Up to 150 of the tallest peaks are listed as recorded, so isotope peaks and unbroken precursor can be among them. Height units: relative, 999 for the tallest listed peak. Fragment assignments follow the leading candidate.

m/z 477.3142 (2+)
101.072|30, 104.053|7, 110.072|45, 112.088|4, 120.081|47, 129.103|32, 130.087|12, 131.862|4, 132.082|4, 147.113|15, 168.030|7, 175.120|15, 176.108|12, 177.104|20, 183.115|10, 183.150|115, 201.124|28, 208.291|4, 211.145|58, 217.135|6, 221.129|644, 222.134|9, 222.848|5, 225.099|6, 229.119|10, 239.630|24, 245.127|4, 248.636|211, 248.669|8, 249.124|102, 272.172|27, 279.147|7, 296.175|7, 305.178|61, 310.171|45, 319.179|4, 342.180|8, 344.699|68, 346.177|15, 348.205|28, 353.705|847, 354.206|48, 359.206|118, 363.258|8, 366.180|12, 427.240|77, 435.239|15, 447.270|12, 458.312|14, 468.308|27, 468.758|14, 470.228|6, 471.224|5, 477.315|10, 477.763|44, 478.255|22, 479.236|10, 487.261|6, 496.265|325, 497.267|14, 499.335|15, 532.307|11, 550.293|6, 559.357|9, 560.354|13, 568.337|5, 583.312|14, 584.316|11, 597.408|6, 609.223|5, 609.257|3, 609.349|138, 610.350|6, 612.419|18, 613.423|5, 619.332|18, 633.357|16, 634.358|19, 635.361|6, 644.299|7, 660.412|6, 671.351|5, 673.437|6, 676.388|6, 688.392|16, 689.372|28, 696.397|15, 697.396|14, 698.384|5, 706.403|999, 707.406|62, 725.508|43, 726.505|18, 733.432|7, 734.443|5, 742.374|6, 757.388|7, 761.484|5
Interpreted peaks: 147.113: y1, 499.335: y4, 612.419: y5, 725.508: y6, 363.258: y6++, 229.119: b2, 129.103: y1-H2O, 130.087: y1-NH3, 201.124: a2, 468.308: precursor-H2O++, 112.088: immonium R-NH3, 613.423: y5 isotope, 726.505: y6 isotope
Leading candidate: EVLLRPVK
Est. probability: 90%
Alternatives: none found
Molecular formula: C44H80N12O11
Calculated mass: 952.6070 Da
Precursor error: +7.2 ppm
Intensity explained: 5%
Backbone bonds with an ion: 4 of 7
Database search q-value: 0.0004
Precursor neutral mass: 952.614 Da
Probable co-eluting peptide: TFPLHSPR (2+), giving 175.120: y1, 249.124: b2, 272.172: y2, 346.177: b3, 359.206: y3, 496.265: y4, 609.349: y5, 706.403: y6

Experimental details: The sample originates from Acididesulfobacillus acetoxydans. Proteolysis: trypsin. Which instrument and fragmentation? Orbitrap Exploris 480 and HCD.